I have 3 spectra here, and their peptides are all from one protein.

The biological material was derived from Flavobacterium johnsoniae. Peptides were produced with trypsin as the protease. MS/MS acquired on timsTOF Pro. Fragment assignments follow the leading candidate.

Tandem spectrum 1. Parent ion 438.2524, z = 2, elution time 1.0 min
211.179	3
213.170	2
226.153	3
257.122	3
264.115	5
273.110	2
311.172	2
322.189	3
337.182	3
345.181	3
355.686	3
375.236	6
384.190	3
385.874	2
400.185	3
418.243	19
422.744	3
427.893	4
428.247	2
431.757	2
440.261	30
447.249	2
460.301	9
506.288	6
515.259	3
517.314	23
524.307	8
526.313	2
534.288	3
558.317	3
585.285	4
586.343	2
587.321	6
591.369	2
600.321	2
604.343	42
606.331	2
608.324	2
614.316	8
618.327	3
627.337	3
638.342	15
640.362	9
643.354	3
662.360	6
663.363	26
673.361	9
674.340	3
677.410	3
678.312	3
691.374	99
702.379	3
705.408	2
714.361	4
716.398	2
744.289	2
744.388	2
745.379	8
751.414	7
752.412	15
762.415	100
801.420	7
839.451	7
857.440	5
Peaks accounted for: y3 = 418.243 | y4 = 517.314 | y5 = 604.343 | y6 = 691.374 | y7 = 762.415 | y5-18 = 586.343 | y5-17 = 587.321 | y6-18 = 673.361 | y6-17 = 674.340 | y6-18^2 = 337.182 | y7-17 = 745.379 | ASSV internal = 345.181
Plausible peptides: {"IASSVKDR": 0.99}

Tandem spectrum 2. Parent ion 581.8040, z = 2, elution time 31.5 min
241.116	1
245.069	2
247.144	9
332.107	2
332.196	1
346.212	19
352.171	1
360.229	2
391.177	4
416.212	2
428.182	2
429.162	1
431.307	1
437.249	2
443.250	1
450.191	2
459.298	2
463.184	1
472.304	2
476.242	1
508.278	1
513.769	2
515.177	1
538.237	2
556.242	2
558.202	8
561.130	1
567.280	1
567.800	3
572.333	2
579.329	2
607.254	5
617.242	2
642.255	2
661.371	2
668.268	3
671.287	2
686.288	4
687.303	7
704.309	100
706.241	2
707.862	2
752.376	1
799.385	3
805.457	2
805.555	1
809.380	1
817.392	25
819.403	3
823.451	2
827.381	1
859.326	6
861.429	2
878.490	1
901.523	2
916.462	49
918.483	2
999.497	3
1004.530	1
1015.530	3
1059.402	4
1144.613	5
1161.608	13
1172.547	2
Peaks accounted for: y5 = 607.254 | y6 = 704.309 | y7 = 817.392 | y8 = 916.462 | y9 = 1015.530 | b2 = 247.144 | b3 = 346.212 | b4 = 459.298 | y7-18 = 799.385 | SED internal = 332.107 | PSED internal = 429.162 | PSEDE internal = 558.202
Plausible peptides: {"FVVLPSEDEK": 0.99}

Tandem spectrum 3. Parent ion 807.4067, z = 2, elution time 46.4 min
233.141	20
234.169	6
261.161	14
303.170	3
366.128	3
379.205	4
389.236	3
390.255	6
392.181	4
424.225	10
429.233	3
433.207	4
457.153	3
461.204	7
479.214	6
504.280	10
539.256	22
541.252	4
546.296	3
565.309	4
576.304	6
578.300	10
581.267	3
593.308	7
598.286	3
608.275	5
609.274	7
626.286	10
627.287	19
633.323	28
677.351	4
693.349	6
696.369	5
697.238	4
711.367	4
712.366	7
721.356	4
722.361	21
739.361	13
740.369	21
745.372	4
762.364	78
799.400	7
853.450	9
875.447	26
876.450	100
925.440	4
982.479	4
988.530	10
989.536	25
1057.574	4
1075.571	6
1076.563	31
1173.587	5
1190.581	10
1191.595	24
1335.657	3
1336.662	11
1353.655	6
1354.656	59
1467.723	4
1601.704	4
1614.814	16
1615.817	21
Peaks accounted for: y4 = 504.280 | y5 = 633.323 | y6 = 762.364 | y7 = 875.447 | y8 = 988.530 | y9 = 1075.571 | y10 = 1190.581 | y11 = 1353.655 | b2 = 261.161 | b3 = 424.225 | b4 = 539.256 | b5 = 626.286 | b6 = 739.361 | y11-18 = 1335.657 | b5-18 = 608.275 | b6-18 = 721.356 | a5 = 598.286 | YDS internal = 366.128 | IYD internal = 392.181 | DSLI internal = 429.233 | IYDS internal = 479.214
Plausible peptides: {"FIYDSLIEEDTLR": 0.99}

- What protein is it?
  Polyphosphate kinase (ppk, A0A1M5IBI1).

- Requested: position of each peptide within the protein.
  FVVLPSEDEK (183-192), IASSVKDR (245-252), FIYDSLIEEDTLR (260-272).

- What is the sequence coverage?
  The peptides include 31 of the 692 residues of the protein (4%).